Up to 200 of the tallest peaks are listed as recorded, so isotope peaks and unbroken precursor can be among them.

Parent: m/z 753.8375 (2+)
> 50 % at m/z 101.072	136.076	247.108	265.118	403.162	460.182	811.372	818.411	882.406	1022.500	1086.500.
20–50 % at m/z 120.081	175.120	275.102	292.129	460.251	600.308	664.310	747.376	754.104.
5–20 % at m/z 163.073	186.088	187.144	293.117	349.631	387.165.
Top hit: EYQGFAFGM(ox)GVER
Est. probability: 99%
PTMs: oxidation on M9
Chemical formula: C67H95N17O21S
Calculated monoisotopic mass: 1505.6609 Da
Error: -0.3 ppm
Share of listed intensity explained: 87%
Bonds covered: 7 of 12
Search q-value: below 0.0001
Organism: Bacillus subtilis
Observed mass: 1505.660 Da
Residues whose order the peaks leave open: E1-Y2, G4-F5, G8-M9, G10-E12
Assigned peaks: y10-64 at 1022.50, Q immonium at 101.07, y8 at 882.41, b3-18 at 403.16, y10 at 1086.50, y8-64 at 818.41, Y immonium at 136.08, b4-18 at 460.18, y7 at 811.37, a2 at 265.12, y6 at 664.31, y7-64 at 747.38, y6-64 at 600.31, internal YQ at 292.13, F immonium at 120.08, y1 at 175.12, y4 at 460.25, b2-18 at 275.10, internal QG at 186.09, b2 at 293.12

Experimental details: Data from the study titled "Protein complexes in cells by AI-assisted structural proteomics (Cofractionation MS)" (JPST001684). The biological source of the sample is Bacillus subtilis subsp. subtilis str. 168. Recorded for this sample: strain: 168. The sample was digested using trypsin. Acquisition was done on Q Exactive.